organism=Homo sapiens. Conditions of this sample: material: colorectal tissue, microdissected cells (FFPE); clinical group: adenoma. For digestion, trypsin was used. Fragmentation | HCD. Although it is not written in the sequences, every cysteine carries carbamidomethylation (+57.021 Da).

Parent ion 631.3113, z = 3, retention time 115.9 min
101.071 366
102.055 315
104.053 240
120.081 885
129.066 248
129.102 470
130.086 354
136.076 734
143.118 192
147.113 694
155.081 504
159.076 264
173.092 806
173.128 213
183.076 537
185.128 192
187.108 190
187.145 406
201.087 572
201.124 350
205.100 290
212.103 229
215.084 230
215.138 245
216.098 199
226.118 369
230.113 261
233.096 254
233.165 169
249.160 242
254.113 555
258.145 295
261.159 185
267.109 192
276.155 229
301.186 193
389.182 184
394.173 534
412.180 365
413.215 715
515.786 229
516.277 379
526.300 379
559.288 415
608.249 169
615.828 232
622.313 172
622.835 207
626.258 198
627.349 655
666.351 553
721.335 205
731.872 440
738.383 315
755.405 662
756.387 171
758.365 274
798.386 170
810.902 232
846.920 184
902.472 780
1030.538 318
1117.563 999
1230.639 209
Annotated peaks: {"147.113": "y1 +K", "276.155": "y2 +E", "413.215": "y3 +H", "526.300": "y4 +L", "627.349": "y5 +T", "755.405": "y6 +Q", "902.472": "y7 +F", "1030.538": "y8 +Q", "1117.563": "y9 +S", "559.288": "y9^2", "1230.639": "y10 +L", "615.828": "y10^2", "666.351": "y11^2 +T", "731.872": "y12^2 +M", "810.902": "y14^2 +GT", "201.087": "b2 +EA", "129.102": "y1-18", "130.086": "y1-17", "258.145": "y2-18", "738.383": "y6-17", "183.076": "b2-18", "254.113": "b3-18", "412.180": "b5-18", "102.055": "a1", "173.092": "a2", "129.066": "internal AG", "159.076": "internal GT", "173.128": "internal LS-28", "187.145": "internal TL-28", "201.124": "internal LS", "205.100": "internal TM-28", "212.103": "internal QT-18", "215.084": "internal TM-18", "215.138": "internal TL", "216.098": "internal SQ", "230.113": "internal QT", "233.096": "internal TM", "267.109": "internal HE", "101.071": "imm. Q", "104.053": "imm. M", "120.081": "imm. F"}
Peptide: EAAGTMTLSQFQTLHEK
Est. probability: 99%
Formula: C81H130N22O28S
Calculated mass: 1890.9146 Da
Share of listed intensity explained: 74%
Cleavages seen: 14 of 16
Protein: RNA-binding protein 41 (RBM41, Q96IZ5)
Organism: Homo sapiens
Measured neutral mass: 1890.912 Da
Residues whose order the peaks leave open: E1-A2, G4-T5